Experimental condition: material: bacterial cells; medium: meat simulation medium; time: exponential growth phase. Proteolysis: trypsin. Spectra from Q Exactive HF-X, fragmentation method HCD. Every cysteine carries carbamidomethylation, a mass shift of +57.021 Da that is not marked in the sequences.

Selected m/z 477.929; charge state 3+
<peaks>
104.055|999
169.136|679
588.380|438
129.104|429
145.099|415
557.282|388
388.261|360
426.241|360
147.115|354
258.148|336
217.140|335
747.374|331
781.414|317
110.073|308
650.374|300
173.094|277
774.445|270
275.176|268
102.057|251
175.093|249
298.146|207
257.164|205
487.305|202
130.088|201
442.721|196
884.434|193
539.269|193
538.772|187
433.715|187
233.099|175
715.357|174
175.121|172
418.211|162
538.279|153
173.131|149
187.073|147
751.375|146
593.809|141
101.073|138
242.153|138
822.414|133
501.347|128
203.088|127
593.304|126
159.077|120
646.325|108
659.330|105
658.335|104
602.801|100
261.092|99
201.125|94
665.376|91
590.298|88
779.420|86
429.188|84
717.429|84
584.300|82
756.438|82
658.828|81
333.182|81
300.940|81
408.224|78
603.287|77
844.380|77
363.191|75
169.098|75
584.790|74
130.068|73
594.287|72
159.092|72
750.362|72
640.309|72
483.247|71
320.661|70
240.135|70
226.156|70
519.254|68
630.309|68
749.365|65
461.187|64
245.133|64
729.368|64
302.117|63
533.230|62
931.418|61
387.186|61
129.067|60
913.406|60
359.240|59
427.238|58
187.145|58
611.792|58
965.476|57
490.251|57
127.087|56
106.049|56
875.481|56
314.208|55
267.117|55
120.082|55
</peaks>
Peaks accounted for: y1 +K at 147.115, y2 +Q at 275.176, y3 +I at 388.261, y4 +L at 501.347, y5 +S at 588.380, y6 +E at 717.429, y7 +G at 774.445, b2 +KP at 226.156, b4 +AE at 426.241, b5 +M at 557.282, b6 +T at 658.335, b7 +G at 715.357, y1-H2O at 129.104, y1-NH3 at 130.088, y2-H2O at 257.164, y2-NH3 at 258.148, y7-H2O at 756.438, b5-H2O at 539.269, b6-H2O++ at 320.661, int PAE at 298.146, int PAEM at 429.188, Q immonium at 101.073, E immonium at 102.057, M immonium at 104.055
Proposed peptides:
* KPAEMTGESLIQK - 99%
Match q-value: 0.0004
Source protein: 2,3-bisphosphoglycerate-independent phosphoglycerate mutase (gpmI, A0A2R7ZYQ7)
Position in protein: 497-509
Organism: Carnobacterium divergens